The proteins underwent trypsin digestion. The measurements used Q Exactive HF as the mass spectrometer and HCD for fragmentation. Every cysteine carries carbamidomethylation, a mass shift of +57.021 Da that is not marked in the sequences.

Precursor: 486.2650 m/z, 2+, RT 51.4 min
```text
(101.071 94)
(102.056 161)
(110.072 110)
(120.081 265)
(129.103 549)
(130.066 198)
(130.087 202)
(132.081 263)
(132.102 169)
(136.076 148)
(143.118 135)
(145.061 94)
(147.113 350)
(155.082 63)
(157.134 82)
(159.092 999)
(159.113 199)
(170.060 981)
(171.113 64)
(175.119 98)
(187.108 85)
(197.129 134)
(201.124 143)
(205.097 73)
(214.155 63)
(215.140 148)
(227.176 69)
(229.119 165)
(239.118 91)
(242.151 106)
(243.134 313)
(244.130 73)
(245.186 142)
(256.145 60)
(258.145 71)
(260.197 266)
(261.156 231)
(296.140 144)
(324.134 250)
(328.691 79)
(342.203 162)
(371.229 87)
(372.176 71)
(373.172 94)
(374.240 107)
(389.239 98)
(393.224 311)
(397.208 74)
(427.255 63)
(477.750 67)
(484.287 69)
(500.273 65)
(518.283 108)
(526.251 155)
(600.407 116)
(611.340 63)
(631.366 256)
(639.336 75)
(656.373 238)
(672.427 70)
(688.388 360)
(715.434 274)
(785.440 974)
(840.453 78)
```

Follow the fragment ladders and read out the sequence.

Since the precursor at m/z 486.2650 has charge 2+, its neutral mass is 970.515 Da.

The y series goes from the C-terminus, and its starting value is water plus a proton (19.018):
y1 147.113: +128.095 = K
y2 260.197: +113.084 = L/I
y3 389.239: +129.042 = E
y4 518.283: +129.044 = E
y5 631.366: +113.083 = L/I
y6 688.388: +57.022 = G
y7 785.440: +97.052 = P
MH+ minus the last y ion: 186.08 = W

Peptide: WPGLEELK | calculated mass: 970.512 Da. Caveat: nothing in these steps tells L from I.

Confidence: 99%
Fragment ions:
m/z 102.056: E immonium
m/z 129.103: y1-H2O
m/z 130.087: y1-NH3
m/z 147.113: y1
m/z 159.092: W immonium
m/z 256.145: a2
m/z 260.197: y2
m/z 371.229: y3-H2O
m/z 372.176: int(LEE)
m/z 389.239: y3
m/z 393.224: y7^2
m/z 397.208: int(PGLE)
m/z 477.750: parent-NH3^2
m/z 500.273: y4-H2O
m/z 518.283: y4
m/z 526.251: int(PGLEE)
m/z 631.366: y5
m/z 639.336: int(PGLEEL)
m/z 688.388: y6
m/z 785.440: y7